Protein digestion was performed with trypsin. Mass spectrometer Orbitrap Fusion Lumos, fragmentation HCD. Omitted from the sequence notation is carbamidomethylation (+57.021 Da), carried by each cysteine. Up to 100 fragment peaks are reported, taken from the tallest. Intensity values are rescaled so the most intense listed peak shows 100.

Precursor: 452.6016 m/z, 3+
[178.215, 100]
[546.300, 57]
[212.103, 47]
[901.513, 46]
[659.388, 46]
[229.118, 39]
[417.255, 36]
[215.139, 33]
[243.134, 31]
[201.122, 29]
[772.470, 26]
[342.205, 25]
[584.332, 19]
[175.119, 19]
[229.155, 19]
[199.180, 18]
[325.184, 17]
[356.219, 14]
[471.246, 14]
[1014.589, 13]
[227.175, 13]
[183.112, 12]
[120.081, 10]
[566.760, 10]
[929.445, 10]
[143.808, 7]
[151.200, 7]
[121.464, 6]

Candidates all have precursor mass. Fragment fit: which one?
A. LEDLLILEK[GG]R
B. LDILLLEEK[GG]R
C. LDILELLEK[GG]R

Answer: C
Matched b and y fragment ions: 8 for A, 7 for B and 10 for C.

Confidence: firm
Peak labels:
y1	175.119
internal IL-CO	199.180
a2	201.122
internal LE-CO	215.139
internal IL	227.175
b2	229.118
internal LE	243.134
b3	342.205
internal ILE	356.219
y2	417.255
internal DILE	471.246
y3	546.300
b5	584.332
y4	659.388
y5	772.470
y6	901.513
y7	1014.589